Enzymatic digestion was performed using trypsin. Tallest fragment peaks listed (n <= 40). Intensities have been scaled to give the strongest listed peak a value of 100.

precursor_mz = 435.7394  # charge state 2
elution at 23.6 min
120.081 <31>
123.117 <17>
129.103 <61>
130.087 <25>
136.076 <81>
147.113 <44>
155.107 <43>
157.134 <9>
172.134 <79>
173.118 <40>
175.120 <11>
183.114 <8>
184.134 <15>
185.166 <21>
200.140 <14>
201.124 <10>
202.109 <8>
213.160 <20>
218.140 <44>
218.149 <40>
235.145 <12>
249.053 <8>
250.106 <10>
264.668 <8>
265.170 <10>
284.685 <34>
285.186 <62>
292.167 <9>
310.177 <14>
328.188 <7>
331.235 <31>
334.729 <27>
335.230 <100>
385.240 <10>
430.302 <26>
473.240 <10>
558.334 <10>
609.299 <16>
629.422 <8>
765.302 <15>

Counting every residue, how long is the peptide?
The peptide has 7 residues.

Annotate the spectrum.
y1-H2O at 129.103; y1-NH3 at 130.087; imm. Y at 136.076; y1 at 147.113; a2 at 200.140; y2-H2O at 292.167; y2 at 310.177; y3 at 473.240

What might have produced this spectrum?
#1 LNAVYYK (probable)

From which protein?
Histone acetyltransferase type B catalytic subunit (Q4QQC4), residues 346 to 352; number of other genes with the same peptide: 1.

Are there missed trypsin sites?
There are none.